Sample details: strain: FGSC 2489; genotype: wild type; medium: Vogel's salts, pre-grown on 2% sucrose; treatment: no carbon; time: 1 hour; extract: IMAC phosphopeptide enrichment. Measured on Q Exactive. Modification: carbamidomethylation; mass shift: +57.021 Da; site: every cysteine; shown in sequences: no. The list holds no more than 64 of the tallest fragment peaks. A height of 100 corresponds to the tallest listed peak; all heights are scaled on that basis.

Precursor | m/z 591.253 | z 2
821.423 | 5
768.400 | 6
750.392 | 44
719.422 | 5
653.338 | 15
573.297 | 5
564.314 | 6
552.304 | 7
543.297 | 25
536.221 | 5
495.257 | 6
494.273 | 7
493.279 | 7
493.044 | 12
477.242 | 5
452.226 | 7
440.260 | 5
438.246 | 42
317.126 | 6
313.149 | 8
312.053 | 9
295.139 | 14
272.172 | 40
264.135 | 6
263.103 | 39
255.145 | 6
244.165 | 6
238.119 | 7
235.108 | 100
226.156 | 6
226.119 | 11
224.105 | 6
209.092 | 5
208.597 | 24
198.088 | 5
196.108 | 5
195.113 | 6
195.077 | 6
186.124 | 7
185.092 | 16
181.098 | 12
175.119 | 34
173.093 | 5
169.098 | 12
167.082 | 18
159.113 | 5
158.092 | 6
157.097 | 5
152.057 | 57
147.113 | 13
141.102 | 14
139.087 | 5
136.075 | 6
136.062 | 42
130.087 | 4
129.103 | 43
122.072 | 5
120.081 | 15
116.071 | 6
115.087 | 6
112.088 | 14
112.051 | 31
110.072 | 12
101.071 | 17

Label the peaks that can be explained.
101.07 = Imm-Q, 112.09 = Imm-R-NH3, 120.08 = Imm-F, 158.09 = y1-NH3, 175.12 = y1, 235.11 = a2, 255.15 = y2-NH3, 263.10 = b2, 272.17 = y2, 295.14 = int PSQ-H2O, 313.15 = int PSQ, 438.25 = y4-H3PO4, 536.22 = y4, 653.34 = y6-H3PO4, 750.39 = y7-H3PO4, 821.42 = y8-H3PO4

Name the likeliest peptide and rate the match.
DFAPSQPS[Phospho]PR (prob. 99%)

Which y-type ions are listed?
y1, y2 and y4.

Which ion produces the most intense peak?
The ion at m/z 235.108 is a2, corresponding to the first 2 residues (DF), charge 1+, minus CO.

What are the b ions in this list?
b2.